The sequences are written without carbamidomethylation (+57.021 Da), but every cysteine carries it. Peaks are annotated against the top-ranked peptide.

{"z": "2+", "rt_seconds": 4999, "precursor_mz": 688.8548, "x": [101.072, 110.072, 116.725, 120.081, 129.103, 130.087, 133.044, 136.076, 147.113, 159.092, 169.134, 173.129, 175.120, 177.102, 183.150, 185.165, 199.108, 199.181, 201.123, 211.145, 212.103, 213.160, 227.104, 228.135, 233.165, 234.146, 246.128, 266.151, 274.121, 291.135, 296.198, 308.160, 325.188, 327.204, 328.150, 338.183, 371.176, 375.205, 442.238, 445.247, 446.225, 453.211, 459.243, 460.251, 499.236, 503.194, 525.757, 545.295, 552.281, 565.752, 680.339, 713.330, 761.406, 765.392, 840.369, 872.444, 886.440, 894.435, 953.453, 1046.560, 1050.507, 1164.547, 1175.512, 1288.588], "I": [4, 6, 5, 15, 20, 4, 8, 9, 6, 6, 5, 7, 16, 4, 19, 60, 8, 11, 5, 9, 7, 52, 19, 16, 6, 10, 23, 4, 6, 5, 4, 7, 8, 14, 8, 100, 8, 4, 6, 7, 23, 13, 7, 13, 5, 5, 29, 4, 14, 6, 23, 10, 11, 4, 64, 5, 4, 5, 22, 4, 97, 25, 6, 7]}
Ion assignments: 338.183: y2, 1050.507: y8, 840.369: y6, 185.165: a2, 213.160: b2, 525.757: y8++, 1164.547: y9, 680.339: y5, 246.128: int. LC-CO, 953.453: y7, 183.150: int. PL-CO, 175.120: y1, 228.135: int. LN, 327.204: b3, 552.281: y4, 453.211: y3, 713.330: int. PLCQVD, 136.076: imm(Y), 211.145: int. PL, 371.176: int. PLC, 325.188: int. LNP, 133.044: imm(C(cam)), 212.103: int. NP, 274.121: int. LC, 503.194: int. CQVD, 499.236: int. PLCQ, 101.072: imm(Q)
Top hit: VLNPLCQVDYR
Confidence in the match: 99%
Other candidates: none
Modified residues: only the fixed ones
Chemical formula: C60H97N17O18S
Neutral mass: 1375.695 Da
Specificity: one end was not made by the enzyme

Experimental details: The sample is from Homo sapiens. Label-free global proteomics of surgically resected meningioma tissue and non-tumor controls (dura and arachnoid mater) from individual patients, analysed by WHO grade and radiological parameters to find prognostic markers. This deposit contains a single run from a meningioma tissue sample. Protein cleavage by trypsin. Acquired on Q Exactive with HCD.